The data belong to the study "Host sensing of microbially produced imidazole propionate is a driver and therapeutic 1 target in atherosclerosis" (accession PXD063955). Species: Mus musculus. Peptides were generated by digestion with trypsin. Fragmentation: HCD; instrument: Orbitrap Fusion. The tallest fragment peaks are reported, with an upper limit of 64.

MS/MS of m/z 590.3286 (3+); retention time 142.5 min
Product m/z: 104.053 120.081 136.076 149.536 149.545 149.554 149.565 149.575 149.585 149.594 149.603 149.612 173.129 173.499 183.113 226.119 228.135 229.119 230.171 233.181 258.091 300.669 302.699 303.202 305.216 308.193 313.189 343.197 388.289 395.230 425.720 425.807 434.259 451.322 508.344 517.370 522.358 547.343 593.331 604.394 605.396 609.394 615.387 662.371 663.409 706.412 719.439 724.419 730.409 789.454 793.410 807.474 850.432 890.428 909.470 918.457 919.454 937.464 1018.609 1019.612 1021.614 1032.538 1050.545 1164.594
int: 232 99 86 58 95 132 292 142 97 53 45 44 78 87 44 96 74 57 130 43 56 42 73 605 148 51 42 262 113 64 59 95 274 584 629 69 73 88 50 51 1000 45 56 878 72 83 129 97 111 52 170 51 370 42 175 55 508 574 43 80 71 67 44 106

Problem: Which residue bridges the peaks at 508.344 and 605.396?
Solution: A residue mass of 97.053, that of proline (P), matches the observed gap of 97.052.

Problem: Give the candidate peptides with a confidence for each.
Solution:
  [TMTpro]-EIDMGSLNPGK[TMTpro] | 0.99

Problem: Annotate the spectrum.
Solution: 104.053 is imm(M), 228.135 is internal-LN, 229.119 is internal-ID, 303.202 is y3++, 305.216 is tag ion, 434.259 is b1, 451.322 is y1, 508.344 is y2, 547.343 is b2, 605.396 is y3, 662.371 is b3, 719.439 is y4, 793.410 is b4, 850.432 is b5, 909.470 is a6, 919.454 is b6-H2O, 937.464 is b6, 1032.538 is b7-H2O, 1050.545 is b7, 1164.594 is b8

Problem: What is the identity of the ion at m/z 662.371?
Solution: Assignment for m/z 662.371: b3, i.e. the first 3 residues (EID), charge 1+.